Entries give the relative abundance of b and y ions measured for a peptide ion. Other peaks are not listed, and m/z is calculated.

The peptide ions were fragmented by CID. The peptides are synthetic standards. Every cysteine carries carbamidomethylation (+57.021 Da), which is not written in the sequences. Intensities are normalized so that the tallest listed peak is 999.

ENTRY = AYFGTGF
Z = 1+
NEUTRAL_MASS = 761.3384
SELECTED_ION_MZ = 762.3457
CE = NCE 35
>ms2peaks
1. 223.108	10 <y2>
2. 235.108	10 <b2>
3. 324.155	30 <y3>
4. 381.177	70 <y4>
5. 382.176	90 <b3>
6. 439.198	60 <b4>
7. 528.245	999 <y5>
8. 540.245	270 <b5>
9. 597.267	370 <b6>
10. 691.309	40 <y6>

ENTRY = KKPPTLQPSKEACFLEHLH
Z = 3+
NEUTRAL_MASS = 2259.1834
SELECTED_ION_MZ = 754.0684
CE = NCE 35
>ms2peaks
1. 257.197	10 <b2>
2. 406.220	10 <y3>
3. 553.340	10 <b10++>
4. 617.861	10 <b11++>
5. 648.346	10 <y5>
6. 653.380	30 <b12++>
7. 665.434	20 <b6>
8. 685.830	20 <y11++>
9. 733.395	20 <b13++>
10. 734.356	30 <y12++>
11. 793.493	10 <b7>
12. 795.415	10 <y6>
13. 863.471	20 <b15++>
14. 927.993	30 <b16++>
15. 953.978	60 <y16++>
16. 955.445	20 <y7>
17. 996.522	30 <b17++>
18. 1002.504	999 <y17++>
19. 1026.483	20 <y8>
20. 1053.064	190 <b18++>
21. 1066.552	40 <y18++>

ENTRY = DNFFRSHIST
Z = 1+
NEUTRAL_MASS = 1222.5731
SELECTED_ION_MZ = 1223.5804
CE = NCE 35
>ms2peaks
1. 680.315	50 <b5>
2. 767.347	20 <b6>
3. 847.442	10 <y7>
4. 904.406	20 <b7>
5. 994.510	30 <y8>
6. 1017.490	30 <b8>
7. 1104.522	50 <b9>
8. 1108.553	999 <y9>

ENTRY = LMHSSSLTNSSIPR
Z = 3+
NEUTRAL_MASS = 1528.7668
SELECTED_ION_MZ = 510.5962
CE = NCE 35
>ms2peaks
1. 272.172	518 <y2>
2. 280.164	37 <y5++>
3. 337.185	222 <y6++>
4. 378.689	296 <b7++>
5. 382.191	74 <b3>
6. 385.256	481 <y3>
7. 387.709	222 <y7++>
8. 429.213	407 <b8++>
9. 444.251	37 <y8++>
10. 469.223	37 <b4>
11. 472.288	999 <y4>
12. 486.234	333 <b9++>
13. 529.750	555 <b10++>
14. 531.283	74 <y10++>
15. 556.255	74 <b5>
16. 559.320	666 <y5>
17. 573.266	259 <b11++>
18. 629.808	222 <b12++>
19. 643.287	111 <b6>
20. 673.363	444 <y6>
21. 708.849	37 <y13++>
22. 756.371	407 <b7>
23. 774.410	74 <y7>
24. 857.419	333 <b8>
25. 971.461	74 <b9>

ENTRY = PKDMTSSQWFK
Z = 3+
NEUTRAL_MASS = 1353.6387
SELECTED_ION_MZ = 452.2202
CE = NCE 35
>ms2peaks
1. 147.113	158 <y1>
2. 226.155	105 <b2>
3. 240.634	263 <y3++>
4. 287.139	210 <b5++>
5. 294.181	315 <y2>
6. 304.663	105 <y4++>
7. 330.655	158 <b6++>
8. 341.182	105 <b3>
9. 348.179	473 <y5++>
10. 374.171	263 <b7++>
11. 391.695	421 <y6++>
12. 438.200	210 <b8++>
13. 442.219	315 <y7++>
14. 472.222	105 <b4>
15. 480.261	841 <y3>
16. 507.739	53 <y8++>
17. 531.240	210 <b9++>
18. 573.270	315 <b5>
19. 604.774	105 <b10++>
20. 608.319	683 <y4>
21. 629.300	315 <y10++>
22. 660.302	263 <b6>
23. 695.351	999 <y5>
24. 747.334	105 <b7>
25. 782.383	789 <y6>
26. 883.431	53 <y7>

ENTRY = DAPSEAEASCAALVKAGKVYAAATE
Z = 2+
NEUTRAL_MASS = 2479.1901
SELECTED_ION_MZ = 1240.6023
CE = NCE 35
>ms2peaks
1. 391.182	10 <y4>
2. 462.219	20 <y5>
3. 500.199	20 <b5>
4. 571.236	20 <b6>
5. 604.338	30 <y12++>
6. 625.283	80 <y6>
7. 696.398	20 <y14++>
8. 700.278	70 <b7>
9. 724.351	60 <y7>
10. 731.917	10 <y15++>
11. 750.854	20 <b15++>
12. 771.316	130 <b8>
13. 852.446	50 <y8>
14. 855.448	30 <y17++>
15. 858.348	90 <b9>
16. 878.930	10 <b18++>
17. 890.967	70 <y18++>
18. 909.468	210 <y9>
19. 928.465	70 <b19++>
20. 955.488	30 <y19++>
21. 980.505	250 <y10>
22. 991.007	130 <y20++>
23. 1009.996	80 <b20++>
24. 1018.378	70 <b10>
25. 1045.515	130 <b21++>
26. 1055.528	90 <y21++>
27. 1081.033	80 <b22++>
28. 1089.415	130 <b11>
29. 1099.044	40 <y22++>
30. 1108.600	759 <y11>
31. 1116.552	170 <b23++>
32. 1147.570	729 <y23++>
33. 1160.452	260 <b12>
34. 1167.076	340 <b24++>
35. 1183.089	999 <y24++>
36. 1207.668	979 <y12>
37. 1273.536	260 <b13>
38. 1320.752	250 <y13>
39. 1372.605	410 <b14>
40. 1391.789	230 <y14>
41. 1462.826	200 <y15>
42. 1500.700	10 <b15>
43. 1571.737	220 <b16>
44. 1622.857	120 <y16>
45. 1628.758	70 <b17>
46. 1709.889	220 <y17>
47. 1756.853	120 <b18>
48. 1780.926	140 <y18>
49. 1855.922	140 <b19>
50. 1909.969	70 <y19>
51. 1981.006	40 <y20>

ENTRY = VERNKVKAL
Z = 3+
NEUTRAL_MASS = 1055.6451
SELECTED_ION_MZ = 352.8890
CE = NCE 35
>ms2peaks
1. 132.102	40 <y1>
2. 203.139	30 <y2>
3. 215.655	10 <y4++>
4. 229.118	40 <b2>
5. 250.135	10 <b4++>
6. 279.702	20 <y5++>
7. 314.182	110 <b5++>
8. 331.234	90 <y3>
9. 336.724	40 <y6++>
10. 363.716	40 <b6++>
11. 385.219	20 <b3>
12. 414.774	280 <y7++>
13. 427.764	140 <b7++>
14. 430.302	180 <y4>
15. 463.283	250 <b8++>
16. 479.296	999 <y8++>
17. 499.262	40 <b4>
18. 627.357	20 <b5>
19. 726.426	20 <b6>

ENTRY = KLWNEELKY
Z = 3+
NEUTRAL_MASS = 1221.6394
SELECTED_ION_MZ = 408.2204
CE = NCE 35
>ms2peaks
1. 182.081	140 <y1>
2. 212.134	40 <y3++>
3. 214.636	10 <b3++>
4. 242.186	270 <b2>
5. 271.658	50 <b4++>
6. 276.655	60 <y4++>
7. 310.176	180 <y2>
8. 336.179	420 <b5++>
9. 341.176	60 <y5++>
10. 398.198	160 <y6++>
11. 400.701	190 <b6++>
12. 423.260	999 <y3>
13. 428.266	280 <b3>
14. 457.243	70 <b7++>
15. 491.237	130 <y7++>
16. 521.290	190 <b8++>
17. 542.309	200 <b4>
18. 547.779	120 <y8++>
19. 552.303	619 <y4>
20. 671.351	140 <b5>
21. 681.345	40 <y5>
22. 800.394	30 <b6>
23. 913.478	30 <b7>

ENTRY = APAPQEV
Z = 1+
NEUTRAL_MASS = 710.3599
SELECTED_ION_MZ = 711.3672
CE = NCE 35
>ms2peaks
1. 375.187	20 <y3>
2. 465.246	50 <b5>
3. 472.240	999 <y4>
4. 543.277	240 <y5>
5. 594.288	220 <b6>
6. 640.330	60 <y6>

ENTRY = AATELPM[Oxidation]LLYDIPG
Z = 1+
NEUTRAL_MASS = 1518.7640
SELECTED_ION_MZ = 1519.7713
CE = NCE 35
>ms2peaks
1. 843.428	10 <b8>
2. 956.512	70 <b9>
3. 1034.523	30 <y9>
4. 1119.575	70 <b10>
5. 1234.602	220 <b11>
6. 1276.649	20 <y11>
7. 1347.687	999 <b12>
8. 1444.739	20 <b13>

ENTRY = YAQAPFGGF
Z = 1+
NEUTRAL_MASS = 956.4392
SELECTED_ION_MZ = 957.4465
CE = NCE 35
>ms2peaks
1. 363.166	10 <b3>
2. 427.198	50 <y4>
3. 434.203	20 <b4>
4. 524.250	999 <y5>
5. 531.256	20 <b5>
6. 595.287	280 <y6>
7. 678.325	90 <b6>
8. 723.346	100 <y7>
9. 735.346	140 <b7>
10. 792.367	250 <b8>
11. 794.383	10 <y8>

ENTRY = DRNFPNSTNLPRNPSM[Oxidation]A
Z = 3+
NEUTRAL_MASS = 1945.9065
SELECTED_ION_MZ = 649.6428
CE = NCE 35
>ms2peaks
1. 237.090	30 <y2>
2. 386.178	20 <b3>
3. 394.690	150 <y7++>
4. 421.175	60 <y4>
5. 451.232	30 <y8++>
6. 466.715	40 <b8++>
7. 508.253	20 <y9++>
8. 523.736	80 <b9++>
9. 533.247	40 <b4>
10. 535.218	30 <y5>
11. 558.777	20 <y10++>
12. 580.278	999 <b10++>
13. 602.293	50 <y11++>
14. 628.805	170 <b11++>
15. 630.299	30 <b5>
16. 706.855	40 <b12++>
17. 707.841	30 <y13++>
18. 744.342	20 <b6>
19. 763.877	230 <b13++>
20. 781.375	10 <y14++>
21. 788.372	539 <y7>
22. 812.403	30 <b14++>
23. 831.374	20 <b7>
24. 838.396	20 <y15++>
25. 855.919	350 <b15++>
26. 901.456	30 <y8>
27. 929.437	90 <b16++>
28. 932.422	20 <b8>
29. 1015.499	40 <y9>
30. 1046.465	30 <b9>
31. 1159.549	60 <b10>

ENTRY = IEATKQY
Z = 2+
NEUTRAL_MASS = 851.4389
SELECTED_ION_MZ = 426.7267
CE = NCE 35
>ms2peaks
1. 182.081	50 <y1>
2. 243.134	529 <b2>
3. 310.140	30 <y2>
4. 314.171	60 <b3>
5. 415.219	20 <b4>
6. 438.235	30 <y3>
7. 539.282	100 <y4>
8. 543.314	20 <b5>
9. 610.320	999 <y5>
10. 671.372	80 <b6>
11. 739.362	100 <y6>

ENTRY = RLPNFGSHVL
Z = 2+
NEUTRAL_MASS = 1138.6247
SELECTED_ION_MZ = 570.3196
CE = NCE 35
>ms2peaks
1. 231.170	20 <y2>
2. 270.192	10 <b2>
3. 368.229	20 <y3>
4. 455.261	999 <y4>
5. 481.288	20 <b4>
6. 504.772	849 <b9++>
7. 512.283	10 <y5>
8. 628.357	20 <b5>
9. 685.378	20 <b6>
10. 772.410	100 <b7>
11. 773.394	30 <y7>
12. 870.447	20 <y8>
13. 909.469	110 <b8>